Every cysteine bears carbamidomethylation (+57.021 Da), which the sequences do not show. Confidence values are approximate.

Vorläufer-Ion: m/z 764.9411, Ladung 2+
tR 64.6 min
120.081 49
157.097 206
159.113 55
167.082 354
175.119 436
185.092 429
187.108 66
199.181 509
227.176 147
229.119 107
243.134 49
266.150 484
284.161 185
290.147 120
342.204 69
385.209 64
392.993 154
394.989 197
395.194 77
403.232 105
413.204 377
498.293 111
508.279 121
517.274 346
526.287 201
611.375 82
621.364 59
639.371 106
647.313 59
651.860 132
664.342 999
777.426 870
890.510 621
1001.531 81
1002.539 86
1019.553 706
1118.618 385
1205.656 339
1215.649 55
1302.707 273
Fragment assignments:
175.119	y1 +R
290.147	y2 +D
403.232	y3 +L
517.274	y4 +N
664.342	y5 +F
777.426	y6 +L
890.510	y7 +L
1019.553	y8 +E
1118.618	y9 +V
1205.656	y10 +S
1302.707	y11 +P
651.860	y11++
227.176	b2 +IL
639.371	b6
647.313	y5-NH3
621.364	b6-H2O
199.181	a2
611.375	a6
157.097	PS-CO internal
159.113	SV-CO internal
167.082	PS-H2O internal
185.092	PS internal
187.108	SV internal
229.119	VE internal
243.134	EL internal
266.150	PSV-H2O internal
284.161	PSV internal
342.204	VEL internal
413.204	PSVE internal
526.287	PSVEL internal
120.081	immonium F
Interpretation: ILPSVELLFNLDR, probability 99%
Precursor mass error: +1.0 ppm
Matched intensity: 90%
Bonds covered: 11 of 12
Source protein: Growth/differentiation factor 9 (GDF9, O60383)
Taxon: Homo sapiens
Neutral mass: 1527.868 Da

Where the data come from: Sample species: Homo sapiens. The peptide ions were fragmented by HCD.